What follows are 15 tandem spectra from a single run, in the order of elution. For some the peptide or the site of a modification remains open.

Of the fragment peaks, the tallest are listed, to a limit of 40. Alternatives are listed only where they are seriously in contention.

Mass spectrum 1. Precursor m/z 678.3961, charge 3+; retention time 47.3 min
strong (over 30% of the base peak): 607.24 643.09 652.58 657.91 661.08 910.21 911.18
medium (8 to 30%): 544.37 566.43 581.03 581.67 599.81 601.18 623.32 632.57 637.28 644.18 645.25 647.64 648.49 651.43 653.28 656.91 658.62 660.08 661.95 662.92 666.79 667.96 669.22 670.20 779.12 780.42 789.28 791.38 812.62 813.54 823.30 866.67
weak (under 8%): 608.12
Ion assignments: none made
Assignment: not identified
Neutral mass: 2032.166 Da

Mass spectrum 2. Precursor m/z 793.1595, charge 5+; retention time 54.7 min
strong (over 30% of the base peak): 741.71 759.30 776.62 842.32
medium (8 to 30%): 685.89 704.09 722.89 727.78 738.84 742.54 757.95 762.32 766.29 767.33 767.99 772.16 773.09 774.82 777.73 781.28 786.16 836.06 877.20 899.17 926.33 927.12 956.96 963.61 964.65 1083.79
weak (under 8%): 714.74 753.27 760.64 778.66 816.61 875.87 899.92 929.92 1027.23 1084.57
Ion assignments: none made
Assignment: no confident match
Neutral mass: 3960.761 Da

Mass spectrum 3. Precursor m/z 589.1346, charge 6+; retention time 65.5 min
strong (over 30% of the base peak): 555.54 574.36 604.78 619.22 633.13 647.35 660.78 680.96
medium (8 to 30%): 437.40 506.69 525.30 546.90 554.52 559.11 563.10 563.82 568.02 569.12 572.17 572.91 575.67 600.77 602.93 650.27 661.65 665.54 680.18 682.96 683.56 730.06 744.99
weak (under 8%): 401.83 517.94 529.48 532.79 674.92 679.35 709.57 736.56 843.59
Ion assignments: none made
Assignment: no reliable match
Neutral mass: 3528.764 Da

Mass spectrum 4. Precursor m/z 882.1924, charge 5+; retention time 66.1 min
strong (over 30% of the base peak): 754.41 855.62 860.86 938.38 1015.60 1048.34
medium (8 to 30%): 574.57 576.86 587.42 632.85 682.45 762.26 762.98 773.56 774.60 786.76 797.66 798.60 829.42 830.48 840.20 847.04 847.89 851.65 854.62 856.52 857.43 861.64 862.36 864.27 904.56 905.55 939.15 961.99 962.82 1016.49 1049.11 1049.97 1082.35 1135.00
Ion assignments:
576.86 y9^2
938.38 y24^3
961.99 y25^3 +A
1015.60 y26^3 +C(cam)
1048.34 y27^3 +V
632.85 b10^2
682.45 b11^2 +V
904.56 b7 or y15^2
Assignment: AYHPQC(cam)FTC(cam)VVC(cam)AC(cam)PLEGTSFIVDQANQPHC(cam)VPDYHK selected as M+1
Match confidence: very low
Alternatives: AYHPQC(cam)FTC(cam)VVC(cam)AC(cam)PLEGTSFIVDQAN(deam)QPHC(cam)VPDYHK - very low; AYHPQC(cam)FTC(cam)VVC(cam)AC(cam)PLEGTSFIVDQANQ(deam)PHC(cam)VPDYHK - very low; AYHPQC(cam)FTC(cam)VVC(cam)AC(cam)PLEGTSFIVDQ(deam)ANQPHC(cam)VPDYHK - very low
Neutral mass: 4405.926 Da (M+1 peak)

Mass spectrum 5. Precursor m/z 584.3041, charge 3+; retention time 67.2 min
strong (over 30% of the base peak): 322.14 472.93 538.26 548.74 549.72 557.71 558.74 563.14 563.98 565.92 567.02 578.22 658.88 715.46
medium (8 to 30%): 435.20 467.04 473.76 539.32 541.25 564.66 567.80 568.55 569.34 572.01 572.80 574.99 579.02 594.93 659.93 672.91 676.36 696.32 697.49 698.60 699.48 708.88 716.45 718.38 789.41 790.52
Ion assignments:
322.14 y2 +FR
435.20 y3 +L
563.14 y4 +Q
676.36 y5 +L
538.26 b8^2
658.88 b10^2 +LQ
715.46 b11^2 +L
594.93 b9^2 or y9-H2O^2
578.22 precursor-H2O^3
Assignment: (cam)-KMLDQC(cam)LELQLFR
Match confidence: low
Alternatives: KM(cam)LDQC(cam)LELQLFR - very low
The site of the modification is ambiguous.
Neutral mass: 1749.890 Da

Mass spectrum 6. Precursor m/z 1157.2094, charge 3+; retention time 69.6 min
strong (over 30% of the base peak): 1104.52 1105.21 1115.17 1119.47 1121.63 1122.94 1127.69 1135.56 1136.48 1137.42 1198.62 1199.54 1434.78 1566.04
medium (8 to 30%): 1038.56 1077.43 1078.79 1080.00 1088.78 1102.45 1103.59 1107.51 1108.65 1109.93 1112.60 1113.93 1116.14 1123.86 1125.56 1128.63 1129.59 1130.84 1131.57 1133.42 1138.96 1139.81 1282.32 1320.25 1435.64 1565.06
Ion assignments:
1198.62 y12
1282.32 y23^2
1565.06 y28^2
1136.48 b19^2
1320.25 b23^2
1199.54 y12 13C
Assignment: NPENFSGC(cam)DFAQQIQKENYPSAILQAQAGDK selected as M+1
Match confidence: very low
Alternatives: NPENFSGC(cam)DFAQQIQKEN(deam)YPSAILQAQAGDK - very low; NPENFSGC(cam)DFAQQIQKENYPSAILQ(deam)AQAGDK - very low; NPENFSGC(cam)DFAQ(deam)QIQKENYPSAILQAQAGDK - very low
Neutral mass: 3468.606 Da (M+1 peak)

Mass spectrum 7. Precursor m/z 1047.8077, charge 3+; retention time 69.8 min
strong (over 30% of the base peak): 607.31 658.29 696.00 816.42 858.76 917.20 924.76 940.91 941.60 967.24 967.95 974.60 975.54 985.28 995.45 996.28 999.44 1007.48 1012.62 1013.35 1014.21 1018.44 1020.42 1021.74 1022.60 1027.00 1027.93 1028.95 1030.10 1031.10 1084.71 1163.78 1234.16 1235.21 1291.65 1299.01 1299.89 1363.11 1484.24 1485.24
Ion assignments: none made
Assignment: no peptide assigned
Neutral mass: 3140.401 Da

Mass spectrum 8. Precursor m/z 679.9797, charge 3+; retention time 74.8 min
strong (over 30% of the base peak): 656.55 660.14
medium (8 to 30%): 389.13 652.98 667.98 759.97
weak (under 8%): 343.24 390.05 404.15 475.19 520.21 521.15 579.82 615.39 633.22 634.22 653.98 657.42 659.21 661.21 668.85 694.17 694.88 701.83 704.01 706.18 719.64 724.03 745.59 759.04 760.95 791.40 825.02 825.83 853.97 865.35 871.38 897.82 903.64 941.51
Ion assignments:
389.13 y4
520.21 y5 +M
633.22 y6 +I
791.40 y8 +SA
475.19 y10^2 +SA
667.98 b12^2
759.97 b14^2 +AI
390.05 y4 13C
634.22 y6 13C
Assignment: (cam)-YFDSFGDLSSASAIMGNAK
Match confidence: very low
Alternatives: -
Neutral mass: 2036.917 Da

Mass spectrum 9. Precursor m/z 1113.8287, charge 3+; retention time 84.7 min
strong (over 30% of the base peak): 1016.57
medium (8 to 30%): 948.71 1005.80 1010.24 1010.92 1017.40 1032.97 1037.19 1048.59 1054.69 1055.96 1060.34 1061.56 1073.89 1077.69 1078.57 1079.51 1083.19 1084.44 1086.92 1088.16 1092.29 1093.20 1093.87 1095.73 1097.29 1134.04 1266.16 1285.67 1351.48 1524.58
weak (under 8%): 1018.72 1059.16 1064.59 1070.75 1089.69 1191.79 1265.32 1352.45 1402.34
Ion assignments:
1005.80 y17^2
1077.69 y19^2 +GS
1134.04 y20^2 +I
1191.79 y21^2 +D
1016.57 y27^3
1059.16 y28^3 +E
1265.32 b22^2
Assignment: YEPFSFADDIGSN(deam)NC(cam)GYYDLQAVLTHQGR selected as M+1
Match confidence: very low
Alternatives: YEPFSFADDIGSNNC(cam)GYYDLQAVLTHQ(deam)GR selected as M+1 - very low
Neutral mass: 3338.464 Da (M+1 peak)

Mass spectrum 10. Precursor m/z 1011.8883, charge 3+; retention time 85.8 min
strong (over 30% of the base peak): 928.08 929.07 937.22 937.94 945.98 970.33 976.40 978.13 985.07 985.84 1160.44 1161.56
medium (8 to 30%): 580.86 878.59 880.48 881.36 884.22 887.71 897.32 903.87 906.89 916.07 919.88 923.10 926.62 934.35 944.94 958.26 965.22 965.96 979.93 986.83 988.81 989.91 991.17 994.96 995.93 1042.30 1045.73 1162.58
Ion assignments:
1160.44 y11
580.86 y11^2
880.48 b16^2
937.22 b17^2 +L
985.84 b18^2 +P
928.08 b17-H2O^2
1161.56 y11 13C
Assignment: NEVDLVVHSLKDVPTILPPGFTIGAIC(cam)K selected as M+1
Match confidence: low
Alternatives: -
Neutral mass: 3032.643 Da (M+1 peak)

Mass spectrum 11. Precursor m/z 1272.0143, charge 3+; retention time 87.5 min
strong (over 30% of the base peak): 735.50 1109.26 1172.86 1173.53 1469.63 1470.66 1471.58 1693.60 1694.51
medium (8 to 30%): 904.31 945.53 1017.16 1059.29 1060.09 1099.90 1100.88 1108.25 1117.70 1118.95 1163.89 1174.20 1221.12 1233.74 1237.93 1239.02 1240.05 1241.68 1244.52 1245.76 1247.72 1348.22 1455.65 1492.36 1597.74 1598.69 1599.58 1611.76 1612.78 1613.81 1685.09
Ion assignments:
904.31 y8
1244.52 y12
1469.63 y14 +PQ
735.50 y14^2
1597.74 y15 +Q
1059.29 b19^2
1172.86 b21^2 +VQ
1221.12 b22^2 +P
1455.65 b27^2
1693.60 b31^2
1470.66 y14 13C
1598.69 y15 13C
Assignment: LLIHIPGQSQPSDLLYILDVQPQGGLLC(cam)STQPSPK selected as M+1
Match confidence: medium
Alternatives: LLIHIPGQSQ(deam)PSDLLYILDVQPQGGLLC(cam)STQPSPK - very low; LLIHIPGQ(deam)SQPSDLLYILDVQPQGGLLC(cam)STQPSPK - very low
Neutral mass: 3813.021 Da (M+1 peak)

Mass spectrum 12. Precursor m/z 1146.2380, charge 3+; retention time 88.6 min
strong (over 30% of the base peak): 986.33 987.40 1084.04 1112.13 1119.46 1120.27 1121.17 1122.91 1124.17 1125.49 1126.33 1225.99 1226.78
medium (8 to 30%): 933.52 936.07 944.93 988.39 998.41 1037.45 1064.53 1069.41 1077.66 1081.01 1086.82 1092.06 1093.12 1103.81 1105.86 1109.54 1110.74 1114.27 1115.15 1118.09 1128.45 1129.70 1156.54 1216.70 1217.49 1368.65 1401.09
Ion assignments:
986.33 y9
1156.54 y11 +GI
1077.66 y20^2
1105.86 y21^2 +G
998.41 b10
1225.99 b24^2
987.40 y9 13C
Assignment: ALDRN(deam)GDGVVDIGELQQGLQ(deam)SLGIPLGQDAEEK
Match confidence: very low
Alternatives: ALDRN(deam)GDGVVDIGELQ(deam)QGLQSLGIPLGQDAEEK - very low; ALDRN(deam)GDGVVDIGELQQ(deam)GLQSLGIPLGQDAEEK - very low
The site of the modification is ambiguous.
Neutral mass: 3435.692 Da

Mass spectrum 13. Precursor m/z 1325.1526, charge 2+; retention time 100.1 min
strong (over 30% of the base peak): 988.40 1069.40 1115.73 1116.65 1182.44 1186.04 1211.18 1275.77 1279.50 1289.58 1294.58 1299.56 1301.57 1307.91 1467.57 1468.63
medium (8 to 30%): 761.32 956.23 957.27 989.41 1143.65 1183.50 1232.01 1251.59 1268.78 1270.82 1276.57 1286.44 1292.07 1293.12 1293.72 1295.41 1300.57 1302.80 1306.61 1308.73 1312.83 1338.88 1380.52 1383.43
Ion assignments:
761.32 y6
988.40 y8 +NI
1380.52 y12
1467.57 y13 +S
956.23 b8
1069.40 b9 +L
1251.59 b11-H2O
1182.44 b10 or y21^2
957.27 b8 13C
989.41 y8 13C
1468.63 y13 13C
Assignment: (cam)-DLNDLAQELISSGTFNIDQIEEK
Match confidence: very low
Alternatives: -
Neutral mass: 2648.291 Da

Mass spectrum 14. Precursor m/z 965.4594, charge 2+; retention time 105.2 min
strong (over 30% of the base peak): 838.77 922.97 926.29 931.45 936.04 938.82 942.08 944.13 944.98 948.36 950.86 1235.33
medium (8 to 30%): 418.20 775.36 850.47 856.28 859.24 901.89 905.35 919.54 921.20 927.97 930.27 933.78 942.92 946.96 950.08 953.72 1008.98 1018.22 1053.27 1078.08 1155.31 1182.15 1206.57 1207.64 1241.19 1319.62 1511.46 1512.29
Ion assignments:
936.04 y18^2
1053.27 b11
1511.46 b16
1512.29 b16 13C
Assignment: GDGNPNQGKKGEGASNQNR selected as M+2
Match confidence: very low
Alternatives: -
Neutral mass: 1928.904 Da (M+2 peak)

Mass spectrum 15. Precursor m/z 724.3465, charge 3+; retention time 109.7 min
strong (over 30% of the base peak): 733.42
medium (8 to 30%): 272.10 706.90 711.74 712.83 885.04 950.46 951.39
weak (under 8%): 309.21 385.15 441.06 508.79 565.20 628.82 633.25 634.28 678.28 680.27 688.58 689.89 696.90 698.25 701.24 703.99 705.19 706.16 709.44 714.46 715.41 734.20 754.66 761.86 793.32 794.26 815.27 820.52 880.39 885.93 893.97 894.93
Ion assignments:
272.10 y2 +PR
793.32 y6
689.89 b11^2
820.52 b13^2 +C(cam)T
893.97 b14^2 +F
950.46 b15^2 +L
733.42 y12-H2O^2
885.04 b14-H2O^2
Assignment: (cam)-QNLFQEADDFLC(cam)TFLPR
Match confidence: very low
Alternatives: -
Neutral mass: 2170.018 Da

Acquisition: Cleaved with trypsin. The method of fragmentation was CID. Fragment tolerance: 0.5 m/z.